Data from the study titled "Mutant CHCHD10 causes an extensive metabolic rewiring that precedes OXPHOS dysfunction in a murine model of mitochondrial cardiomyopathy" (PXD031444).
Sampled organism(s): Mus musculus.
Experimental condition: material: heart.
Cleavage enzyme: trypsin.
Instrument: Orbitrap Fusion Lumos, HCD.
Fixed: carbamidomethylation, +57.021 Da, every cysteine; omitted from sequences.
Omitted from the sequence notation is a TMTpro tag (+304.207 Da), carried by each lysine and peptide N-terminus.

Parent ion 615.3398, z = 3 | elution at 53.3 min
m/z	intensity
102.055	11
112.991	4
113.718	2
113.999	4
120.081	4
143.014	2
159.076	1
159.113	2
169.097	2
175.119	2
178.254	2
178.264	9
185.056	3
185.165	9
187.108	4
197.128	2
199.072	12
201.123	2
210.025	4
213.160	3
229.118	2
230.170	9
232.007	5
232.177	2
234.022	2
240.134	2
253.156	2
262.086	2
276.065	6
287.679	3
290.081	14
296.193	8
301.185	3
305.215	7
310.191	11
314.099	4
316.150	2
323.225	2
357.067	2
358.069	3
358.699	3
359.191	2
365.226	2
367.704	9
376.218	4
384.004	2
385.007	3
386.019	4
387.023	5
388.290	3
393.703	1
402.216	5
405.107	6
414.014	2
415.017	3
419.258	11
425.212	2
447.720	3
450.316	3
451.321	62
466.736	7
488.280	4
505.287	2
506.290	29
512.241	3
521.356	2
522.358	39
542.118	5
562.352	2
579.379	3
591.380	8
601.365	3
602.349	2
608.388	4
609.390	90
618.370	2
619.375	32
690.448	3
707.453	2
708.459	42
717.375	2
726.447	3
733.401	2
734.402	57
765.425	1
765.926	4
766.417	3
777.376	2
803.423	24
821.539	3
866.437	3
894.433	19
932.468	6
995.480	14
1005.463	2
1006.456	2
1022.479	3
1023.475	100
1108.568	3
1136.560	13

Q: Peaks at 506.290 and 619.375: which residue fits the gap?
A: The separation is 113.085, consistent with leucine or isoleucine (L/I) at residue mass 113.084.

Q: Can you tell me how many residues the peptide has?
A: A total of 11 residues.

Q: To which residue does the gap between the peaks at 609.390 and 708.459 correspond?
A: The residue mass of valine (V) is 99.068, which matches the gap of 99.069.

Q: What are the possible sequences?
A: NSLDCEIVSAK
Match probability: 0.99

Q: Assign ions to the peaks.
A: imm(E) at 102.055, internal SA at 159.076, internal VS-CO at 159.113, internal VS-H2O at 169.097, internal IV-CO at 185.165, internal VS at 187.108, internal SL at 201.123, internal IV at 213.160, internal LD at 229.118, internal CE-CO at 262.086, internal DC at 276.065, internal CE at 290.081, y(3)-H2O++ at 296.193, tag ion at 305.215, internal SLD at 316.150, internal DCE at 405.107, b(1) at 419.258, y(1) at 451.321, b(2)-H2O at 488.280, b(2) at 506.290, y(2) at 522.358, a(3) at 591.380, b(3)-H2O at 601.365, b(3)-NH3 at 602.349, y(3) at 609.390, b(3) at 619.375, y(4)-H2O at 690.448, y(4) at 708.459, b(4)-NH3 at 717.375, b(4) at 734.402, y(5) at 821.539, a(5) at 866.437, b(5) at 894.433, a(6) at 995.480, b(6)-H2O at 1005.463, b(6)-NH3 at 1006.456, b(6) at 1023.475, a(7) at 1108.568, b(7) at 1136.560

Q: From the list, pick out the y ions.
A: y1, y2, y3, y4 and y5.